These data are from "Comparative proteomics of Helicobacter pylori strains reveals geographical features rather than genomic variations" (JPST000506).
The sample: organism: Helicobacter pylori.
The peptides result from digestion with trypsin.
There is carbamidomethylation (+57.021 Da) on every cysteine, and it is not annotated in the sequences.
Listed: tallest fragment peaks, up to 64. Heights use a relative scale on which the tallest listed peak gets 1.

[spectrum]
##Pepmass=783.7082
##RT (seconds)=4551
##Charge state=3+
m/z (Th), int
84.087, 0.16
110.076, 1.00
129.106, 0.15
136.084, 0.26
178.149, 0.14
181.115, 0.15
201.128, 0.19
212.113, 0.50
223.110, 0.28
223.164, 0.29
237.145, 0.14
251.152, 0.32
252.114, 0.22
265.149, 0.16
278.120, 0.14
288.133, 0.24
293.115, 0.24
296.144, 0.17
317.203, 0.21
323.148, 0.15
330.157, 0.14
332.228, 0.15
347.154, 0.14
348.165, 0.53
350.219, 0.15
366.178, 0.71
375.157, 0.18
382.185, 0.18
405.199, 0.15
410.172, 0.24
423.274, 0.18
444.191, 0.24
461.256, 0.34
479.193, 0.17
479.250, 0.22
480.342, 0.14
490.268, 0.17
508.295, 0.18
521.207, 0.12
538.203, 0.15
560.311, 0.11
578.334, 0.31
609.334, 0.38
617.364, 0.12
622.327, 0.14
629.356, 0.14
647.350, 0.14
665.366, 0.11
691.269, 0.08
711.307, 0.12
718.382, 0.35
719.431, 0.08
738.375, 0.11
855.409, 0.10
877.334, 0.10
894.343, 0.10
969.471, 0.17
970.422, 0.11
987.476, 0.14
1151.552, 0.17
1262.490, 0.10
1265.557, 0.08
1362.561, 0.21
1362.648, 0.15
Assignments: y3 +YLK 423.274; y4 +W 609.334; y5 +E 738.375; y8 +YSY 1151.552; y9 +N 1265.557; y10 +P 1362.648; b3 +EVH 366.178; b4 +I 479.250; b5 +V 578.334; b6 +S 665.366; b9 +AHN 987.476; y1-H2O 129.106; b3-H2O 348.165; b4-H2O 461.256; b5-H2O 560.311; b6-H2O 647.350; b7-H2O 718.382; b9-H2O 969.471; a2 201.128; internal AHN 323.148; internal VHI 350.219; internal SAHN 410.172; internal YEW 479.193
Putative peptide: EVHIVSAHNPNYSYEWYLK
ID confidence: 0.99
PTMs: none
Molecular formula: C110H153N27O31
Theoretical neutral mass: 2348.1226 Da
Explained intensity: 40%
Bonds covered: 10 of 18
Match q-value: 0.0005
Order taken from the database: E1-H3, A7-N9, Y12-Y14, Y17-K19